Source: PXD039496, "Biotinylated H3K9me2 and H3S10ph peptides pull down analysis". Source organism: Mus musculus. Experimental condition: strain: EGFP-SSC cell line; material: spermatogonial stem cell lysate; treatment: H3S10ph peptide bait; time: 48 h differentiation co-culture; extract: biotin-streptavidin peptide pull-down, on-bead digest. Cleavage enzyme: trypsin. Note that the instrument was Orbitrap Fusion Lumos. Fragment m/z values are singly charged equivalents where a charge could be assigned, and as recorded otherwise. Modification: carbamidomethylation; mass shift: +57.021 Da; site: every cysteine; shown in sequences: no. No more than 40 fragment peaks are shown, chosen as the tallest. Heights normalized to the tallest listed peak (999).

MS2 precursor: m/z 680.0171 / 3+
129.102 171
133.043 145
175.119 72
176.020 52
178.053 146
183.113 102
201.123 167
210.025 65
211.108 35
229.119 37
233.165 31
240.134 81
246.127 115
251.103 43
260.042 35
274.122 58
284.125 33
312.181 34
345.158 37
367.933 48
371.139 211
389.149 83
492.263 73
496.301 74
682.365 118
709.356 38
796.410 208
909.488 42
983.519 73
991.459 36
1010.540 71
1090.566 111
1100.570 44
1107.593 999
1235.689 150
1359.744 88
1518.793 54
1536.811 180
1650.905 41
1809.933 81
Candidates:
#1 EVCLATEKPTINGEAIHR (prob. 0.99)
Chemical formula: C86H144N26O29S
Monoisotopic mass: 2037.0313 Da
Precursor error: -0.9 ppm
Intensity explained: 72%
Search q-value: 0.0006
From protein: DNA mismatch repair protein Msh6 (Msh6, P54276)
Protein positions: 1333-1350
Taxon: Mus musculus
Measured neutral mass: 2037.029 Da
Explained peaks:
* 133.043 = immonium C(cam)
* 175.119 = y(1)+
* 201.123 = a(2)+
* 211.108 = b(2)-H2O+
* 229.119 = b(2)+
* 246.127 = int CL-CO
* 274.122 = int CL
* 312.181 = y(2)+
* 345.158 = int CLA
* 371.139 = b(3)-H2O+
* 389.149 = b(3)+
* 496.301 = y(4)+
* 682.365 = y(6)+
* 796.410 = y(7)+
* 909.488 = y(8)+
* 1010.540 = y(9)+
* 1090.566 = y(10)-NH3+
* 1107.593 = y(10)+
* 1235.689 = y(11)+
* 1518.793 = y(14)-H2O+
* 1536.811 = y(14)+
* 1809.933 = y(16)+